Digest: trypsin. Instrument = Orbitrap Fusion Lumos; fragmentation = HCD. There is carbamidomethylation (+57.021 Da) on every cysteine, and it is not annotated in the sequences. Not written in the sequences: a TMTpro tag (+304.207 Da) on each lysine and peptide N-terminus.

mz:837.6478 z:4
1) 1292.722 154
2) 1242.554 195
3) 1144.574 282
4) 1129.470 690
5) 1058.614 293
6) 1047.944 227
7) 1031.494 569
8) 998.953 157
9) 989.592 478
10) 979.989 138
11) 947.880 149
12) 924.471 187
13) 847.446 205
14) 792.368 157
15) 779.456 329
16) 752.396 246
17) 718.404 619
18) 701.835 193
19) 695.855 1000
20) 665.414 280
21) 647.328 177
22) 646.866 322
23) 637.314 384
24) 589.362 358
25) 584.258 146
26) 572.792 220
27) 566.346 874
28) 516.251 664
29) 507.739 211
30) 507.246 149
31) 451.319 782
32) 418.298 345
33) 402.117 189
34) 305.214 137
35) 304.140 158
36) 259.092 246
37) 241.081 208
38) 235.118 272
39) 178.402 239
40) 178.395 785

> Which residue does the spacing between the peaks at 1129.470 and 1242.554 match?
The spacing comes out at 113.084. That corresponds to leucine or isoleucine (L/I), residue mass 113.084.

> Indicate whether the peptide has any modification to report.
Yes. To report: phosphorylation on S6 and phosphorylation on S17.

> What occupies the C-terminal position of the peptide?
That is lysine (K).

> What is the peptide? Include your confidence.
1. IGNEES(+79.97)DLEEACILPHS(+79.97)PINVDK: 0.99

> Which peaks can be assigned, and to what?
{"235.118": "internal-PH", "241.081": "internal-EE-H2O", "259.092": "internal-EE", "305.214": "intact tag", "402.117": "internal-PHS(+79.97)", "418.298": "b1", "451.319": "y1", "566.346": "y2", "589.362": "b3", "646.866": "y9-H3PO4²⁺", "647.328": "y8²⁺", "665.414": "y3", "695.855": "y9²⁺", "718.404": "b4", "752.396": "y10²⁺", "779.456": "y4", "847.446": "b5", "924.471": "y13²⁺", "979.989": "y14-H2O²⁺", "989.592": "y6", "1031.494": "b7-H3PO4", "1058.614": "y7-H3PO4", "1129.470": "b7", "1144.574": "b8-H3PO4", "1242.554": "b8", "1292.722": "y9-H3PO4"}